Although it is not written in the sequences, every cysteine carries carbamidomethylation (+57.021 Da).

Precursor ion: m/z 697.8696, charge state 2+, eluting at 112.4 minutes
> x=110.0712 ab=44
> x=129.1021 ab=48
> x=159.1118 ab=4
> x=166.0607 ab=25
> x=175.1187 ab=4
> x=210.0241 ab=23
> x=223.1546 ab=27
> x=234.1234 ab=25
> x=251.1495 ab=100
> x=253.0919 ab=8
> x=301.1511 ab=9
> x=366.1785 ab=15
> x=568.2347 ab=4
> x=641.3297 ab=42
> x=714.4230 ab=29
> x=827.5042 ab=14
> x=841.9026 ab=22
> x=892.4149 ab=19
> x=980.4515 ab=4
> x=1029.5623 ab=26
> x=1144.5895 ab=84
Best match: LHDSDIGLLANAR
Conf.: confident, 99%
Calculated mass: 1393.7314 Da | Explained intensity: 69% | Protein match: Oxidoreductase involved in anerobic synthesis of ubiquinone, FAD/NAD(P)-binding domain (visC, Q88CI4) | Position in protein: 124-136 | Precursor neutral mass: 1393.725 Da | Order not fixed by the main ion series: S4-D5, G7-A12
Identified fragments: {"b2": 251.1495, "y11": 1144.5895, "immonium H": 110.0712, "y12(2+)": 641.3297, "y7": 714.4230, "a2": 223.1546, "y10": 1029.5623, "b3": 366.1785, "y8": 827.5042, "HD internal": 253.0919, "y1": 175.1187, "b5": 568.2347}

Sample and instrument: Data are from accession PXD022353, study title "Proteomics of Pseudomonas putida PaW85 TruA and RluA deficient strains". The sample under study is from Pseudomonas putida KT2440. Conditions of this sample: strain: PaW85 (KT2440 isogenic); material: whole cells; genotype: rluA deletion; medium: M9 glucose + casamino acids; time: mid-log phase. Protease: trypsin. Instrument = LTQ Orbitrap XL.